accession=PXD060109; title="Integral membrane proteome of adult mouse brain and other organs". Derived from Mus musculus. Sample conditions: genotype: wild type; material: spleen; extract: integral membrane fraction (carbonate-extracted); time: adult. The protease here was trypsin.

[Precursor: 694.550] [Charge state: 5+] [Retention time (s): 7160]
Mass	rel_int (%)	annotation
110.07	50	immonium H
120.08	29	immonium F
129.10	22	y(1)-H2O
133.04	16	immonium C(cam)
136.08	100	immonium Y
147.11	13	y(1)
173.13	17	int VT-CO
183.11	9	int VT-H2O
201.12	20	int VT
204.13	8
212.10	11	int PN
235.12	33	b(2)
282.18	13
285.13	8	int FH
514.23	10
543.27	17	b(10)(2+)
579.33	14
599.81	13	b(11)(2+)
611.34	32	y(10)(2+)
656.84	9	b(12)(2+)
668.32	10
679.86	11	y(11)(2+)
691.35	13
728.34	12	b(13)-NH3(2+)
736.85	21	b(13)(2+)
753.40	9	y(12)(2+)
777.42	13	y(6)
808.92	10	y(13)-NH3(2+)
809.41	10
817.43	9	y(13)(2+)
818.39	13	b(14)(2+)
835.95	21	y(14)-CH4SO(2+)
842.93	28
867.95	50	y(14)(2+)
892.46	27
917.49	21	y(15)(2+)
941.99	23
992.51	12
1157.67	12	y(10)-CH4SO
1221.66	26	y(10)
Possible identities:
* HPPEN(deam)GKPNILNC(cam)YVTQFHPPHIEIQM(ox)LK (70%)
* HPPENGKPN(deam)ILNC(cam)YVTQFHPPHIEIQM(ox)LK (10%)
* something unlisted (20%)